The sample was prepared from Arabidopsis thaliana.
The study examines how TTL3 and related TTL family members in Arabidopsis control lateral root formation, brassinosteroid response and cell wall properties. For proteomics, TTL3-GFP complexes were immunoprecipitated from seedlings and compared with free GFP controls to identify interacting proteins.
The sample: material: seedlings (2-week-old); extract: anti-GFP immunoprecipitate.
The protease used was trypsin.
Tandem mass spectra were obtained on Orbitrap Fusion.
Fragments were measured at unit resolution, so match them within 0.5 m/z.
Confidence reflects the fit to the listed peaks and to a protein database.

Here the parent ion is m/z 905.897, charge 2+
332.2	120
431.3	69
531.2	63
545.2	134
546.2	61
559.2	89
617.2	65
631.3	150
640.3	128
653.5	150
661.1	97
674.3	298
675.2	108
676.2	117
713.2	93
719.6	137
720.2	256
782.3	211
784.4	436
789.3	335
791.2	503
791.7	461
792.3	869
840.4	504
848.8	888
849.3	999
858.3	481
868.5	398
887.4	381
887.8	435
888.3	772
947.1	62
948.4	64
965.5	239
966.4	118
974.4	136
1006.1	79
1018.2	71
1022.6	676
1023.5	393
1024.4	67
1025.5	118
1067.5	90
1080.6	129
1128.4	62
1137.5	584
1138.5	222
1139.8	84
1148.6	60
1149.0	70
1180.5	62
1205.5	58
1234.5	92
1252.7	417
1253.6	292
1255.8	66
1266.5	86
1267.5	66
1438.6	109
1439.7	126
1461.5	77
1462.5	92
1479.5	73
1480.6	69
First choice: GGEEWDDGGAYENVK(cam)K 70%; GGEEWDDGGAYENVKK(cam) 5%
Neutral mass: 1809.779 Da
Marked peaks, taking the likeliest candidate: 332.2 -> y2, 431.3 -> y3, 531.2 -> a5, 545.2 -> y4, 546.2 -> y4 isotope, 559.2 -> b5, 674.3 -> y5 or b6, 720.2 -> y12++, 784.4 -> y13++, 789.3 -> b7, 849.3 -> y14++, 948.4 -> y8-NH3, 965.5 -> y8, 966.4 -> y8 isotope, 974.4 -> b10, 1022.6 -> y9, 1023.5 -> y9 isotope, 1137.5 -> y10, 1138.5 -> y10 isotope, 1234.5 -> y11-H2O, 1252.7 -> y11, 1253.6 -> y11 isotope, 1266.5 -> b12, 1267.5 -> b12 isotope, 1438.6 -> y12, 1461.5 -> b14-H2O, 1462.5 -> b14-NH3, 1479.5 -> b14, 1480.6 -> b14 isotope